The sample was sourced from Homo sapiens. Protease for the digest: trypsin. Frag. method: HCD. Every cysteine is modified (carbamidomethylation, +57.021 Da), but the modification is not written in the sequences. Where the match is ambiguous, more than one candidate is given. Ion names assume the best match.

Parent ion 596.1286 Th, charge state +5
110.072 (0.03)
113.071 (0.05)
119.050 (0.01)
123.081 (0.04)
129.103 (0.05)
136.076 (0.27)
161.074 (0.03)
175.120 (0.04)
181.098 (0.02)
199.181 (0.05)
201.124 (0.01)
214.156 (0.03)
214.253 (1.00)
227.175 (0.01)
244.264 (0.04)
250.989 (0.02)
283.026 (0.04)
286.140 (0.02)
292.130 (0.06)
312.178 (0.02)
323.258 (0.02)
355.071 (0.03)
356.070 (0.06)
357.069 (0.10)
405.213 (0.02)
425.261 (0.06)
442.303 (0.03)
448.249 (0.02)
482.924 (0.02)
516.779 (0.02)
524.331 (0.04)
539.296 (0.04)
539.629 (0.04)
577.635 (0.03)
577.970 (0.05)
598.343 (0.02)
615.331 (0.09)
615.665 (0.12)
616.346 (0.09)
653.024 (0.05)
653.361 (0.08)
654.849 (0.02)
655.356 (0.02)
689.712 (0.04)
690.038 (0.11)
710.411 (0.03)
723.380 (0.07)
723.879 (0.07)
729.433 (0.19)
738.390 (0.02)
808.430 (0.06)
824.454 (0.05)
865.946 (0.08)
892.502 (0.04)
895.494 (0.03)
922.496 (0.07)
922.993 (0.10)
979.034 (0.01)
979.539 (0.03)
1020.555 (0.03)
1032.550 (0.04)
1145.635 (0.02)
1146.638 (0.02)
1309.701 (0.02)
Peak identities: imm. H 110.072 | imm. Y 136.076 | a2 161.074 | y1 175.120 | int. LDG 286.140 | y2 312.178 | int. LYQ 405.213 | y3 425.261 | int. KSLL 442.303 | y7^2 448.249 | y8^2 516.779 | y4 524.331 | y13^3 539.296 | y13^3 13C 539.629 | y14^3 577.635 | y14^3 13C 577.970 | b6-H2O 598.343 | y15^3 615.331 | y15^3 13C 615.665 | b6 616.346 | y16^3 653.024 | y16^3 13C 653.361 | y10^2 654.849 | y10^2 13C 655.356 | y5 710.411 | y11^2 723.380 | y11^2 13C 723.879 | b7 729.433 | y13^2 808.430 | y6 824.454 | y14^2 865.946 | b8 892.502 | y7 895.494 | y15^2 922.496 | y15^2 13C 922.993 | y16^2 979.034 | y16^2 13C 979.539 | b9 1020.555 | y8 1032.550 | y9 1145.635 | y9 13C 1146.638
Sequence: GMVKSLLYQILDGIHYLHANWVLHR
Conf.: secure
Mods: none
Chemical formula: C139H214N38O33S
Backbone bonds with an ion: 18 of 24
From protein: Cyclin-dependent kinase 8 (CDK8, P49336)
Organism: Homo sapiens
Precursor neutral mass: 2975.607 Da
Residues whose order the peaks leave open: G1-L6, G13-I14